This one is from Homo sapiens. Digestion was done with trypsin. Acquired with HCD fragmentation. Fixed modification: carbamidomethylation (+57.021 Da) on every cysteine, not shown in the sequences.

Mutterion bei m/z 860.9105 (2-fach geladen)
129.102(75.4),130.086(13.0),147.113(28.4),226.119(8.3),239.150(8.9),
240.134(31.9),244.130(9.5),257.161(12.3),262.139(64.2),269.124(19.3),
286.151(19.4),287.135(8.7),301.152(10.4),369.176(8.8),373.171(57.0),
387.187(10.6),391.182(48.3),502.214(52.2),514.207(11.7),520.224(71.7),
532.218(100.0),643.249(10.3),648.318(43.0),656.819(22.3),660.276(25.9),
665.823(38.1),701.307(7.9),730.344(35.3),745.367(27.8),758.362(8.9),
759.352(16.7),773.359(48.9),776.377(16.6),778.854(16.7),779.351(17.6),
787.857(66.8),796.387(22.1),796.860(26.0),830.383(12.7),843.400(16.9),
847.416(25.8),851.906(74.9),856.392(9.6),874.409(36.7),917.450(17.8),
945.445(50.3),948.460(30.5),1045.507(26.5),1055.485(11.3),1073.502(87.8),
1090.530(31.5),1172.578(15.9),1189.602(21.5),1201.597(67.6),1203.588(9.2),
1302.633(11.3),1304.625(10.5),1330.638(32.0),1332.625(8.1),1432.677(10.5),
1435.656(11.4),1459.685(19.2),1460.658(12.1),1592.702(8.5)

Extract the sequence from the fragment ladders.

The precursor's neutral mass is 1719.806 Da, given m/z 860.9105 and charge 2+.

Series: y; read from: C-terminus; start: water plus a proton (19.018):
y1 147.113: +128.095 = K
y2 262.139: +115.026 = D
y3 391.182: +129.043 = E
y4 520.224: +129.042 = E
y5 648.318: +128.094 = K
y6 776.377: +128.059 = Q
y7 847.416: +71.039 = A
y8 948.460: +101.044 = T
y10 1189.602: +241.142 = a gap that fits L/I + Q (order open)
y11 1304.625: +115.023 = D
From the last y ion up to MH+: 416.19 = residues left unassigned

Reading from the N-terminal end, the b series starts at a proton (1.007):
b2 286.151: +285.144 = a gap that fits E + R, or V + W (order open)
b4 532.218: +246.067 = a gap that fits D + M (order open)
b5 660.276: +128.058 = Q
b6 773.359: +113.083 = L/I
b7 874.409: +101.050 = T
b8 945.445: +71.036 = A
b9 1073.502: +128.057 = Q
b10 1201.597: +128.095 = K
b11 1330.638: +129.041 = E
b12 1459.685: +129.047 = E
End of the b ladder to MH+ - H2O: 243.12 = a gap that fits D + K, or G + W, or R + S (order open)

Given the precursor mass, the b ion at 286.151 and the y ion at 1304.625 break bonds that are 131.04 apart: M

Sequence with mass gaps: [285.144]MDQLTAQKEEDK. L stands for leucine or isoleucine, which have the same mass.

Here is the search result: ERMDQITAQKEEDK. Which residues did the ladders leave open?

Gap 285.144 -> ER (285.144)
Peptide mass: 1719.810 Da (calculated).

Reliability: 99%
Fragment ions: 129.102: y(1)-H2O, 130.086: y(1)-NH3, 147.113: y(1), 244.130: y(2)-H2O, 257.161: internal-QK, 262.139: y(2), 269.124: b(2)-NH3, 286.151: b(2), 301.152: internal-TAQ, 369.176: internal-KEE-H2O, 373.171: y(3)-H2O, 387.187: internal-KEE, 391.182: y(3), 502.214: y(4)-H2O, 514.207: b(4)-H2O, 520.224: y(4), 532.218: b(4), 643.249: b(5)-NH3, 648.318: y(5), 656.819: b(11)-H2O 2+, 660.276: b(5), 665.823: b(11) 2+, 730.344: b(12) 2+, 745.367: a(6), 758.362: y(6)-H2O, 759.352: y(6)-NH3, 773.359: b(6), 776.377: y(6), 778.854: b(13)-H2O 2+, 779.351: b(13)-NH3 2+, 787.857: b(13) 2+, 796.387: y(13) 2+, 830.383: y(7)-NH3, 847.416: y(7), 851.906: p-H2O 2+, 856.392: b(7)-H2O, 874.409: b(7), 917.450: a(8), 945.445: b(8), 948.460: y(8), 1045.507: a(9), 1055.485: b(9)-H2O, 1073.502: b(9), 1172.578: y(10)-NH3, 1189.602: y(10), 1201.597: b(10), 1304.625: y(11), 1330.638: b(11), 1459.685: b(12)